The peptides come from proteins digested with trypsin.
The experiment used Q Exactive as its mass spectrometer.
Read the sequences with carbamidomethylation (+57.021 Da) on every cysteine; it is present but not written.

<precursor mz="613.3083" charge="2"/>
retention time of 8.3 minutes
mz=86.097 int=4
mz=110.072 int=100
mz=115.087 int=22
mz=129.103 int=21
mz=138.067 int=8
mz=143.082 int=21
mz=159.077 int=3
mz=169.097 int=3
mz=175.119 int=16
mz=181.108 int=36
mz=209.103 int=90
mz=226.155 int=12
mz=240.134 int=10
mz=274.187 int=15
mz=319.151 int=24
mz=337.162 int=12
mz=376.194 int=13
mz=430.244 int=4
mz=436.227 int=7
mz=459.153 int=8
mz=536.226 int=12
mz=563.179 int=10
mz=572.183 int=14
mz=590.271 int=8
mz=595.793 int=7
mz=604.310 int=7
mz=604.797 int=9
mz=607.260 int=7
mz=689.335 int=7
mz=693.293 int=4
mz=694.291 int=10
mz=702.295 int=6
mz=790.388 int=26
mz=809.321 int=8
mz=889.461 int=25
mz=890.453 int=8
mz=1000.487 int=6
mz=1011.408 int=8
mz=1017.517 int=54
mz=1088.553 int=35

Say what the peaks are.
y1 +R (175.119), y4 +GPT (430.244), y5 +C (590.271), y6 +V (689.335), y7 +T (790.388), y8 +V (889.461), y9 +Q (1017.517), y10 +A (1088.553), b2 +HA (209.103), b3 +Q (337.162), b4 +V (436.227), y9-17 (1000.487), b3-18 (319.151), a2 (181.108), prec-18^2 (604.310), prec-17^2 (604.797), immonium H (110.072)

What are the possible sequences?
HAQVTVCGPTR
Match confidence: secure

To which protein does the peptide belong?
TadE-like domain-containing protein (MXAN_1146, Q1DD67), residues 115 to 125.

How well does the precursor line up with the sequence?
The deviation from the calculated m/z of 613.3089 is -1.1 ppm.

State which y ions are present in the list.
y1, y4, y5, y6, y7, y8, y9 and y10.

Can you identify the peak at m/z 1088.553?
The ion observed at m/z 1088.553 is y10. It represents the last 10 residues (AQVTVCGPTR), charge 1+.